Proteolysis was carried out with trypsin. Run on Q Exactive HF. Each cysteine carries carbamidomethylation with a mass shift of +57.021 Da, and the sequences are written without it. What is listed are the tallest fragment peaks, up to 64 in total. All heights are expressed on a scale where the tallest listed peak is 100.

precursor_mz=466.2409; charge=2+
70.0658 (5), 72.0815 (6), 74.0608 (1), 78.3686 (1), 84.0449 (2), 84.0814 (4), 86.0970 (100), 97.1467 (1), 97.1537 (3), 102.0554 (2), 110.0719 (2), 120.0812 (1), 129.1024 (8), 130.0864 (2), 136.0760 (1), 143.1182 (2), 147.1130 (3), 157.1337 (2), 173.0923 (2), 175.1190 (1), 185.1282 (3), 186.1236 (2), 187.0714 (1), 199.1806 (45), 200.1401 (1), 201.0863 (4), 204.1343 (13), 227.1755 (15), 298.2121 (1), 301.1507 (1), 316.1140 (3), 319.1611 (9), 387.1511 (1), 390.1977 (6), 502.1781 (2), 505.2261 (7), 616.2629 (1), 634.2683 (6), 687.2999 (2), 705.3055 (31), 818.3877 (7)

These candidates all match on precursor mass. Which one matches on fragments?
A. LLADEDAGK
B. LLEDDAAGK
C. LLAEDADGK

C, namely LLAEDADGK. Matched b and y ions: 8 for A, 5 for B and 10 for C.

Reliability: very strong
Fragment ions:
84.0449  immonium E-18
84.0814  immonium K-17
86.0970  immonium L/I
102.0554  immonium E
129.1024  y1-18
130.0864  y1-17
147.1130  y1
157.1337  int LA-28
173.0923  int AE-28
185.1282  int LA
186.1236  y2-18
187.0714  int DA
199.1806  a2
201.0863  int AE
204.1343  y2
227.1755  b2
298.2121  b3
301.1507  y3-18
316.1140  int AED
319.1611  y3
387.1511  int AEDA
390.1977  y4
505.2261  y5
616.2629  y6-18
634.2683  y6
687.2999  y7-18
705.3055  y7
818.3877  y8